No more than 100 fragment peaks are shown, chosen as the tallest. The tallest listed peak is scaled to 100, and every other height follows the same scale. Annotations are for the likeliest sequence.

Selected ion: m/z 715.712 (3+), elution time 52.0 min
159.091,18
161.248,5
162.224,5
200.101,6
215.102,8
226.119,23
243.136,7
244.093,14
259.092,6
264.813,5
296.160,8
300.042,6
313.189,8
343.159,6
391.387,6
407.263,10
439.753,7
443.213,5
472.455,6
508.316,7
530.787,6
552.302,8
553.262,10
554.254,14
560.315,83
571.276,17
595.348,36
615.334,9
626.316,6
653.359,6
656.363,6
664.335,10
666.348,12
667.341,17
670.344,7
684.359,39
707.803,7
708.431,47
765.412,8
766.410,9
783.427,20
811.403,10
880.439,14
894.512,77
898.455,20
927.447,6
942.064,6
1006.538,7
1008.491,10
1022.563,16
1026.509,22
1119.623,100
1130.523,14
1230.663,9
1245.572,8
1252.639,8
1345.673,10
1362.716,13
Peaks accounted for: {"407.263": "y3 +FLK", "508.316": "y4 +T", "595.348": "y5 +S", "708.431": "y6 +I", "894.512": "y7 +W", "1022.563": "y8 +Q", "1119.623": "y9 +P", "560.315": "y9++", "1362.716": "y11 +DQ", "200.101": "b2 +QA", "313.189": "b3 +L", "571.276": "b5 +EE", "684.359": "b6 +L", "783.427": "b7 +V", "898.455": "b8 +D", "1026.509": "b9 +Q", "1230.663": "y10-NH3", "615.334": "y10-H2O++", "1345.673": "y11-NH3", "296.160": "b3-NH3", "553.262": "b5-H2O", "666.348": "b6-H2O", "765.412": "b7-H2O", "880.439": "b8-H2O", "656.363": "a6", "215.102": "int. VD", "226.119": "int. QP", "243.136": "int. LE", "244.093": "int. DQ", "259.092": "int. EE", "443.213": "int. ALEE", "159.091": "immonium W"}
Peptide: QALEELVDQPQWISTFLK
Confidence: firm, 99%
Molecular formula: C99H153N23O30
Monoisotopic mass: 2144.1154 Da
Intensity explained: 77%
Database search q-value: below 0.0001
Protein: Oligopeptide-binding protein AppA (appA1, A0A0D8FR19)
Position in protein: 359-376
Protein's organism: Ferrimicrobium acidiphilum
Order not shown by the fragments: Q1-A2, F16-K18

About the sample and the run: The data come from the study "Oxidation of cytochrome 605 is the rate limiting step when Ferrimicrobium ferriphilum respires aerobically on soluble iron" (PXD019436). Sample origin: Ferrimicrobium acidiphilum DSM 19497. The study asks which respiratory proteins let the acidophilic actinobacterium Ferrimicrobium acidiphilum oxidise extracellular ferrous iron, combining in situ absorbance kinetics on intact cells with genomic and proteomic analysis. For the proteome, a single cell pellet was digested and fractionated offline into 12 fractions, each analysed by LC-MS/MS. Recorded for this sample: strain: DSM 19497; material: cells. Protease: trypsin. Mass spectrometer Orbitrap Fusion, fragmentation HCD.